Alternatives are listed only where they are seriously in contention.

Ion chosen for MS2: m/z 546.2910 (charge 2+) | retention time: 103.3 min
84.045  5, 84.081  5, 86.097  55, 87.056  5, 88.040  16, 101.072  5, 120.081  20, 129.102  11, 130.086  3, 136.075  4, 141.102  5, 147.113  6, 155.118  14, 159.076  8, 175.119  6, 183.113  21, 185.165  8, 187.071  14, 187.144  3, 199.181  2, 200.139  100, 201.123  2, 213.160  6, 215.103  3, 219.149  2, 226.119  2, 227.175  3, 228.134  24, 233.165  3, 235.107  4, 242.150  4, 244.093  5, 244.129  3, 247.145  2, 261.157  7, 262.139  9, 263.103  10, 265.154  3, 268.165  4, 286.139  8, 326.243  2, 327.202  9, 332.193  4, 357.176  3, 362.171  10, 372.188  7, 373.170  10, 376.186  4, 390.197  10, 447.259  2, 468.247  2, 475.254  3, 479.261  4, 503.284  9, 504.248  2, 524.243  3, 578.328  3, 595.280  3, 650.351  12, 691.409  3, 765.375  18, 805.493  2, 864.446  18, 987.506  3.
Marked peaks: 147.113 [y1] | 262.139 [y2] | 390.197 [y3] | 503.284 [y4] | 650.351 [y5] | 765.375 [y6] | 864.446 [y7] | 228.134 [b2] | 327.202 [b3] | 129.102 [y1-H2O] | 130.086 [y1-NH3] | 244.129 [y2-H2O] | 372.188 [y3-H2O] | 373.170 [y3-NH3] | 87.056 [a1] | 200.139 [a2] | 185.165 [int LV-CO] | 213.160 [int LV] | 215.103 [int VD] | 235.107 [int DF-CO] | 242.150 [int LQ] | 244.093 [int QD] | 263.103 [int DF] | 357.176 [int LQD] | 362.171 [int VDF] | 376.186 [int DFL] | 475.254 [int LVDF] | 504.248 [int DFLQ] | 84.045 [imm. Q-NH3] | 84.081 [imm. K-NH3] | 86.097 [imm. L/I] | 88.040 [imm. D] | 101.072 [imm. Q] | 120.081 [imm. F]
Matches:
1. NLVDFLQDK (confidence 99%)
PTMs: none
Elemental formula: C49H78N12O16
Calculated monoisotopic mass: 1090.5659 Da
Precursor error: +1.4 ppm
Observed mass: 1090.567 Da
Looks chimeric with: DAVLLVFANK [z=2] - 187.071 [b2] | 261.157 [y2] | 286.139 [b3] | 332.193 [y3] | 479.261 [y4] | 578.328 [y5] | 691.409 [y6]

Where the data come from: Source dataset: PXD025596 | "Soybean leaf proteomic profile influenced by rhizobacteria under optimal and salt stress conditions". Taxonomy: Glycine max. The sample: material: leaf; setting: growth chamber, vermiculite; time: 28 days after planting. For digestion, trypsin was used. Measured on Q Exactive HF.